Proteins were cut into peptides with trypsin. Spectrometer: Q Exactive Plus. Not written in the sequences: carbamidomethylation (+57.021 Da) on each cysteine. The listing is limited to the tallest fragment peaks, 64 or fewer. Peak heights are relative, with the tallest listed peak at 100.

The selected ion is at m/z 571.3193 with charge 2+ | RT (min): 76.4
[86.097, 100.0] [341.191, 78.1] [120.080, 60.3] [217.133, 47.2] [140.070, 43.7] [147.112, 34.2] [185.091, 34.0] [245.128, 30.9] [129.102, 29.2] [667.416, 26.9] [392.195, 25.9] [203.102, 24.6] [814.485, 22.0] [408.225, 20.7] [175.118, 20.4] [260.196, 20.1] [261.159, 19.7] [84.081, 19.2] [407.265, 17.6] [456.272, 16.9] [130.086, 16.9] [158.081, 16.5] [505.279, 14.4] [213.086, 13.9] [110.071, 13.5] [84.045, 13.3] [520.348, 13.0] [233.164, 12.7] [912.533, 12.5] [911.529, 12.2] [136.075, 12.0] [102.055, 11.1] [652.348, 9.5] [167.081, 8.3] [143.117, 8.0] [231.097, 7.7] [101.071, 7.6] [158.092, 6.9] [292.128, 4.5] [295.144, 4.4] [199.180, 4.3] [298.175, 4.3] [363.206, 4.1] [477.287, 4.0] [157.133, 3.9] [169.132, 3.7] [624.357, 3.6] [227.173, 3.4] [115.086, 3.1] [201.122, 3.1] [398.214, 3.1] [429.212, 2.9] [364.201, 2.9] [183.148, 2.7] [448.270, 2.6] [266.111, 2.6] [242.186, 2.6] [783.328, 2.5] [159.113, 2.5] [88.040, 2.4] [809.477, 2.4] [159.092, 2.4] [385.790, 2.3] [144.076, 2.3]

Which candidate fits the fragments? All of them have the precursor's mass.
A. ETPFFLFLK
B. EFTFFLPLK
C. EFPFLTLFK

Option A: ETPFFLFLK.

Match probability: 99%
Peak annotations:
147.112: y_1+
260.196: y_2+
407.265: y_3+
520.348: y_4+
667.416: y_5+
814.485: y_6+
911.529: y_7+
456.272: y_7++
231.097: b_2+
129.102: y_1-H2O+
130.086: y_1-NH3+
242.186: y_2-H2O+
213.086: b_2-H2O+
102.055: a_1+
203.102: a_2+
217.133: PF-CO internal
233.164: FL-CO internal
245.128: PF internal
261.159: FL internal
295.144: FF internal
392.195: PFF internal
408.225: FFL internal
505.279: PFFL internal
652.348: PFFLF internal
84.045: imm(E-H2O)
84.081: imm(K-NH3)
86.097: imm(L/I)
120.080: imm(F)
912.533: y_7+ iso1